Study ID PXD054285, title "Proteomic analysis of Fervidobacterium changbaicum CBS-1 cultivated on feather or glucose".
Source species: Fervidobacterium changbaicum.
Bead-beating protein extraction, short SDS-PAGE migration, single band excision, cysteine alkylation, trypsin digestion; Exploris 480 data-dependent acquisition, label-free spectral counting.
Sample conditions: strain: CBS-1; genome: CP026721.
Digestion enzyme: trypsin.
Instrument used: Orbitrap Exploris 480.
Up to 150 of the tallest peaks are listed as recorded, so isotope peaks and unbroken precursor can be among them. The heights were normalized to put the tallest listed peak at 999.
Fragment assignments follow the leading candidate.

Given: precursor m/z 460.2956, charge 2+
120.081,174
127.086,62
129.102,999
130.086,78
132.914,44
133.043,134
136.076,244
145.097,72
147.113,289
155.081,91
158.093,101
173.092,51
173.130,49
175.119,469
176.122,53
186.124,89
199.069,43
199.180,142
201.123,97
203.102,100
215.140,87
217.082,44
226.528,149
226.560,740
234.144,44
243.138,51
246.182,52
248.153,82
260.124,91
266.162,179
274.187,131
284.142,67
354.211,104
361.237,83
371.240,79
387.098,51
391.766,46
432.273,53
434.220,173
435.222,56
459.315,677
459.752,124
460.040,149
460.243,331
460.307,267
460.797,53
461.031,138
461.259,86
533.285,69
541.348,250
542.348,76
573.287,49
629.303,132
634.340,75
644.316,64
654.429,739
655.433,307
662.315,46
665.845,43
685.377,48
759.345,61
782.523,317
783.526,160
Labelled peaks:
mz,ion
175.119,y1 +R
274.187,y2 +V
371.240,y3 +P
541.348,y5 +GL
654.429,y6 +L
782.523,y7 +K
391.766,y7++
266.162,b2 +HK
158.093,y1-NH3
354.211,y3-NH3
248.153,b2-H2O
361.237,b3-H2O
176.122,y1 13C
542.348,y5 13C
655.433,y6 13C
783.526,y7 13C
Putative IDs:
- HKLGLPVR (high, 99%)
Molecular formula: C42H74N14O9; Calculated mass: 918.5763 Da; Intensity explained: 32%; Bond coverage: 6 of 7; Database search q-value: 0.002; Protein: Small ribosomal subunit protein uS13 (rpsM, A0ABX5QRF7); Species: Fervidobacterium changbaicum; Precursor neutral mass: 918.577 Da